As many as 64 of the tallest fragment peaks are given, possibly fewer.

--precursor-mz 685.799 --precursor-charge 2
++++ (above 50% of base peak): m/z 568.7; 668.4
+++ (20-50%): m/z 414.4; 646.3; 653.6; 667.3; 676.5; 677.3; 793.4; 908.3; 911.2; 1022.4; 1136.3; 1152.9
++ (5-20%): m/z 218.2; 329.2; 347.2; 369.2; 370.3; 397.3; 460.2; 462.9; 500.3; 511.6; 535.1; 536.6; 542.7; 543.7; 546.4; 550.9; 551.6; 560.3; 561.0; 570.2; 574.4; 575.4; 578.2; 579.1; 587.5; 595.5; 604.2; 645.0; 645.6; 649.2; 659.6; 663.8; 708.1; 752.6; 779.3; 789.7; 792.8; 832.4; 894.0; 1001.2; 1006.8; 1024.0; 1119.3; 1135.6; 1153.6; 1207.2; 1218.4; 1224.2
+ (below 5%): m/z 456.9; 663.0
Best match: YANNDM(ox)ADLEAK - 99%
Formula: C56H87N15O23S; Matched intensity: 49%; Bonds covered: 10 of 11; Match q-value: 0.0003; Species: Akkermansia muciniphila
Ion assignments: 218.2: y2+, 347.2: y3+, 460.2: y4+, 575.4: y5+, 646.3: y6+, 793.4: y7+, 397.3: y7++, 908.3: y8+, 1022.4: y9+, 1136.3: y10+, 568.7: y10++, 604.2: y11++, 462.9: b4+, 578.2: b5+, 911.2: b8+, 1153.6: b10+, 329.2: y3-H2O+, 560.3: b5-H2O+, 561.0: b5-NH3+, 708.1: b6-NH3+, 779.3: b7-NH3+, 676.5: p-H2O++, 579.1: b5+ M+1

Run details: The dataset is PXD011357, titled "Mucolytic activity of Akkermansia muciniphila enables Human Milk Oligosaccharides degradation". The biological source of the sample is Akkermansia muciniphila ATCC BAA-835. The study asks whether Akkermansia muciniphila can grow on human milk and degrade human milk oligosaccharides using its mucin-degrading enzymes. Label-free proteomics compared cells grown in basal medium with purified mucin (15 h) against cells grown with 10% human milk (48 h), with 4 biological replicates each and each gel lane cut into three slices. Conditions of this sample: strain: Muc T (ATCC BAA-835); material: cells; genotype: wild type; medium: basal medium with 0.5% purified mucin; time: 15 h. Peptides were generated by digestion with trypsin. The fragmentation method was CID, and the measurements were made on LTQ Orbitrap. The fragment scans are low resolution (about ±0.5 m/z).